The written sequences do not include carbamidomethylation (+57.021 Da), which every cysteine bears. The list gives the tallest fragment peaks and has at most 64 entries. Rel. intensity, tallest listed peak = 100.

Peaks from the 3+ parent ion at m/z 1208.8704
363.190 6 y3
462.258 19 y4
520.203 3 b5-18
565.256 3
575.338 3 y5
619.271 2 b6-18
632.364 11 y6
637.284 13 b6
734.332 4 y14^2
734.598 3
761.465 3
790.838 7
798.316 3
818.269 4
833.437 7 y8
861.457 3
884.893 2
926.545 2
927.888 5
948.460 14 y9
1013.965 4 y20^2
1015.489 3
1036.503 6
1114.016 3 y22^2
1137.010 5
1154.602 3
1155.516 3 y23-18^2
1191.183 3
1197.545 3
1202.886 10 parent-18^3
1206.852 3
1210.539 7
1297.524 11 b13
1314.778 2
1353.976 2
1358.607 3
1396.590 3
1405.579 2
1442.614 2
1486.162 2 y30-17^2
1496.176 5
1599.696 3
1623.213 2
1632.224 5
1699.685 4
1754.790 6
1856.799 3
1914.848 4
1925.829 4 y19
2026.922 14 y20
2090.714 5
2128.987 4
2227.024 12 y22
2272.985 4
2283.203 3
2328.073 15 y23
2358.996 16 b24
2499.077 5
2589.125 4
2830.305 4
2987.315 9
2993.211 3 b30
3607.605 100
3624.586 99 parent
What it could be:
* TYTDGVCGSGEAVTTVTASQTANSCASDSNGIVDTK (0.90)
Modified residues: only the fixed ones
Mass error: +1.5 ppm
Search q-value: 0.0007
Precursor neutral mass: 3623.589 Da

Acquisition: The sample was taken from Phytophthora nicotianae. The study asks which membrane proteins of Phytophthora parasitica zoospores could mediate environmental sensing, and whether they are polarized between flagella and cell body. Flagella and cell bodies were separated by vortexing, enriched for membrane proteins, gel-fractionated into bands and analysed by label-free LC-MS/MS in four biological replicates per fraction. Recorded for this sample: material: zoospore cell body membrane fraction; time: zoospore stage; medium: V8 liquid medium, then 2% water agar for 7 days, zoospores released in water; extract: membrane-enriched (Mem-PER), SDS-PAGE gel band in-gel tryptic digest. Digested with trypsin. Note that the instrument was timsTOF Pro.